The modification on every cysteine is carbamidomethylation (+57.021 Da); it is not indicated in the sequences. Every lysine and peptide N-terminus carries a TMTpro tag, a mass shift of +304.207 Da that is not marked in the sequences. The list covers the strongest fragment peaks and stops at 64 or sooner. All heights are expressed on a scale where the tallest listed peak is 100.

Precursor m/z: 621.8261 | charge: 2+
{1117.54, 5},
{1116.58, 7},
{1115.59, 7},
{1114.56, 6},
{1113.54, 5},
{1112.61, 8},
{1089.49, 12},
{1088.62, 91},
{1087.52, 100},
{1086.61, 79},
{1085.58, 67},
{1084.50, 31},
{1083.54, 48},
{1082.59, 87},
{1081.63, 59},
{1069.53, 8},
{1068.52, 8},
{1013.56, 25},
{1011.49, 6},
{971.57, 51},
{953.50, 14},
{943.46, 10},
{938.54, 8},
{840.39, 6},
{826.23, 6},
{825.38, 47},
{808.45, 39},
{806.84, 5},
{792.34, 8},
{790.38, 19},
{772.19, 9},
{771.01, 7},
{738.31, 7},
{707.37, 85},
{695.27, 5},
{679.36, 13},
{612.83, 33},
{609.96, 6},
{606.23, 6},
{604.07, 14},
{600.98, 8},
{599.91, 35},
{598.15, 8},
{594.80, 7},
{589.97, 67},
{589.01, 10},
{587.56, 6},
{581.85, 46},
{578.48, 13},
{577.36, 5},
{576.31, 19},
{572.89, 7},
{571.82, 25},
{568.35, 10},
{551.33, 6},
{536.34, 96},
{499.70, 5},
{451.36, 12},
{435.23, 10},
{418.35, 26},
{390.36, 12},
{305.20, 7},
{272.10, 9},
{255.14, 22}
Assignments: 272.10 y2 +PR | 435.23 y3 +Y | 536.34 y4 +T | 825.38 y6 +CE | 418.35 b1 +I | 578.48 b2 +C | 707.37 b3 +E | 808.45 b4 +T | 971.57 b5 +Y | 1068.52 b6 +P | 255.14 y2-NH3 | 790.38 b4-H2O | 953.50 b5-H2O | 390.36 a1 | 679.36 a3 | 612.83 parent-H2O(2+) | 826.23 y6 M+1
Potential peptides:
1. ICETYPR | 0.99
PTMs: only the fixed ones | Intensity explained: 33% | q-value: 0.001 | Species: Homo sapiens | Observed mass: 1241.638 Da

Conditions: Source species: Homo sapiens. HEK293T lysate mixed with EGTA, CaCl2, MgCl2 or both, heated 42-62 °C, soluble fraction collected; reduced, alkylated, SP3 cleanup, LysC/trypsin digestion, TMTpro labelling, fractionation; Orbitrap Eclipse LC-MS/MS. The sample: strain: HEK293T; material: cell lysate, soluble fraction after heating; treatment: thermal gradient 42-62 °C (PISA); fraction: 2. Peptides were produced with trypsin as the protease. Mass spectrometer Orbitrap Eclipse, fragmentation CID. Fragment tolerance: 0.5 m/z.